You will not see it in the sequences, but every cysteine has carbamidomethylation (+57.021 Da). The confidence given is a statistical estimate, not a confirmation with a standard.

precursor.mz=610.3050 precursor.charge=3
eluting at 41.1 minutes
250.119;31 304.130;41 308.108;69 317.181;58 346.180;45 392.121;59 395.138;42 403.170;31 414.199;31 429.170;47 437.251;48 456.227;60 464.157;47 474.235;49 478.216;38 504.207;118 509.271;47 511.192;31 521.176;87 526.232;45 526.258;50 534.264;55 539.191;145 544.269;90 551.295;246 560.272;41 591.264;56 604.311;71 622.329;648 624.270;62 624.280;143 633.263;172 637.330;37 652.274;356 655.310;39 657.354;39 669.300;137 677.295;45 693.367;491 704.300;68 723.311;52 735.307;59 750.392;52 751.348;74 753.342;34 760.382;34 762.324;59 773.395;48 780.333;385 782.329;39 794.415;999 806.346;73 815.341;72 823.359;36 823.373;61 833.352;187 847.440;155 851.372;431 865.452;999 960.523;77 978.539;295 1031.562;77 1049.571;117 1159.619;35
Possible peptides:
* FCSSGLQAIATAANYVR [near certain]
Modifications: only the fixed ones
Molecular formula: C79H125N23O25S
Calculated monoisotopic mass: 1827.8938 Da
Precursor mass error: -0.3 ppm
Backbone bonds with an ion: 12 of 16
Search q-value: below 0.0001
Protein match: acetyl-CoA C-acyltransferase (CCNA_03575, A0A0H3CFB3)
Protein's organism: Caulobacter vibrioides
Measured neutral mass: 1827.893 Da
Residues whose order the peaks leave open: F1-C2, S4-G5, Y15-R17
Matched peaks: 308.11: b2, 392.12: CSSG internal, 395.14: b3, 437.25: y3, 464.16: b4-H2O, 521.18: b5-H2O, 534.26: y4-NH3, 539.19: b5, 551.30: y4, 622.33: y5, 624.28: a6, 652.27: b6, 693.37: y6, 762.32: b7-H2O, 780.33: b7, 794.42: y7, 823.37: a8, 833.35: b8-H2O, 847.44: y8-H2O, 851.37: b8, 865.45: y8, 960.52: y9-H2O, 978.54: y9, 1031.56: y10-H2O, 1049.57: y10, 1159.62: y11-H2O

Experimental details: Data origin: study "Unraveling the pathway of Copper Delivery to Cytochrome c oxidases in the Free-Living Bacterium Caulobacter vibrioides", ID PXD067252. Origin (species): Caulobacter vibrioides NA1000. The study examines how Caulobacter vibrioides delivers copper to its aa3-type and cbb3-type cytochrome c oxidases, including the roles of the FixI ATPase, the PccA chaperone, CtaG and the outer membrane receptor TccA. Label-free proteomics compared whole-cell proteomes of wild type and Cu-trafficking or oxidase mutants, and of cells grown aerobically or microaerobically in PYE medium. Experimental condition: strain: NA1000; material: whole cells. Proteins were cut into peptides with trypsin. Acquired on timsTOF Pro.